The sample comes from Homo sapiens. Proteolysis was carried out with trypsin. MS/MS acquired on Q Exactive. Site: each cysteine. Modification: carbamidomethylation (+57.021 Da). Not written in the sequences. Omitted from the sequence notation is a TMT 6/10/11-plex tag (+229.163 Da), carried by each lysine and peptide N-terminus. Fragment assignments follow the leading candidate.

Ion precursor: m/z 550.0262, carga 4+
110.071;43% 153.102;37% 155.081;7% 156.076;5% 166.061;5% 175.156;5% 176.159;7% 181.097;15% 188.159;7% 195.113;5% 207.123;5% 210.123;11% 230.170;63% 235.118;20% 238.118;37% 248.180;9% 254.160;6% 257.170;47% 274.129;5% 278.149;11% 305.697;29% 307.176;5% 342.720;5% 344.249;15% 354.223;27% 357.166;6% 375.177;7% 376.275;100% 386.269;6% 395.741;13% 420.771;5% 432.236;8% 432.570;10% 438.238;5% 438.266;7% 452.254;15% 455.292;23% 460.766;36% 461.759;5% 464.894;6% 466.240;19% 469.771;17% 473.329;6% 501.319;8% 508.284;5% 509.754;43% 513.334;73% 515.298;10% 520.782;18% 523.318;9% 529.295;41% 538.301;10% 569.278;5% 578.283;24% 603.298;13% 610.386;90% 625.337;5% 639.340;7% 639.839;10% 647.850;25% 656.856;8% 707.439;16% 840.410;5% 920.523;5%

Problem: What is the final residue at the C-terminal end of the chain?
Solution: Residue: lysine (K).

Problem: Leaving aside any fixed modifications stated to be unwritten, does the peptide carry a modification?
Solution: Yes. Modification(s): phosphorylation on S2 and phosphorylation on T10.

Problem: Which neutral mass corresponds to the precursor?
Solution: By the relation M = (m/z − 1.00728) × 4, M is 2196.076 Da.

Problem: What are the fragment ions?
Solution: immonium H (110.071); int. PG (155.081); int. PP (195.113); int. HP-CO (207.123); whole tag (230.170); int. HP (235.118); int. PR (254.160); y2^2+ (257.170); y3^2+ (305.697); y4^2+ (354.223); y1 (376.275); b1 (386.269); y5-H3PO4^2+ (395.741); b2-H3PO4 (455.292); b6-H3PO4^2+ (460.766); int. PRPD (466.240); b6^2+ (509.754); y2 (513.334); b7-H3PO4^2+ (529.295); b7-H2O^2+ (569.278); b7^2+ (578.283); int. PRPDH (603.298); y3 (610.386); y4 (707.439); b6-H3PO4 (920.523)

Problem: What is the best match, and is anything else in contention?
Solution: RS[Phospho]PRPDHPGT[Phospho]PPHK [99%]